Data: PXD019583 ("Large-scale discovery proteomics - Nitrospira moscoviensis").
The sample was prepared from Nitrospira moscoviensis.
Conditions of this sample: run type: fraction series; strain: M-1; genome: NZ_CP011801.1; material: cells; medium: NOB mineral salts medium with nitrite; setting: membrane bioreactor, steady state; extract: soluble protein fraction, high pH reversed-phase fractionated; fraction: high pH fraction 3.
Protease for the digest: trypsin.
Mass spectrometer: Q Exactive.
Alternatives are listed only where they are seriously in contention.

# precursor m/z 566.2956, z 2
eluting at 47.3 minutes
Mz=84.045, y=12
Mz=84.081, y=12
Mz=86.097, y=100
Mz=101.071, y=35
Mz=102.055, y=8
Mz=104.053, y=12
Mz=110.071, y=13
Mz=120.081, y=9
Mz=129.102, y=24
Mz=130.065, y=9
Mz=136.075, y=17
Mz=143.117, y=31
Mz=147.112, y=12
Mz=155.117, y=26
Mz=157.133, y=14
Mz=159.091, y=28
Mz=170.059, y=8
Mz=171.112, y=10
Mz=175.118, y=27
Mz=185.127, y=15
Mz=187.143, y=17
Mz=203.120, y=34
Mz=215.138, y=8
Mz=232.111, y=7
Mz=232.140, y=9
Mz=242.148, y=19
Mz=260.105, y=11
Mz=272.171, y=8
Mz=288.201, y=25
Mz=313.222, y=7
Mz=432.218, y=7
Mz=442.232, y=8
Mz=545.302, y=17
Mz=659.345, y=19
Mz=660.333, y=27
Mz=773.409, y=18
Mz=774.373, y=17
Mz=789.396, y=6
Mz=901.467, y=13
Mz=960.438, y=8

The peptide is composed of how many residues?
Length: 10 residues.

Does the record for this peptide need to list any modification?
None.

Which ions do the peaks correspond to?
* 84.045 = immonium E-18
* 86.097 = immonium L/I
* 101.071 = immonium Q
* 102.055 = immonium E
* 104.053 = immonium M
* 175.118 = y1
* 203.120 = a2
* 232.140 = y2
* 432.218 = y4
* 442.232 = y8-18^2+
* 545.302 = y5
* 660.333 = y6
* 773.409 = y7
* 901.467 = y8

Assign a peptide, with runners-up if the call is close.
VMQIDLAEGR, probability 90%

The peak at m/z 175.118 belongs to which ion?
m/z 175.118 is due to y1, that is, the last residue (R), charge 1+.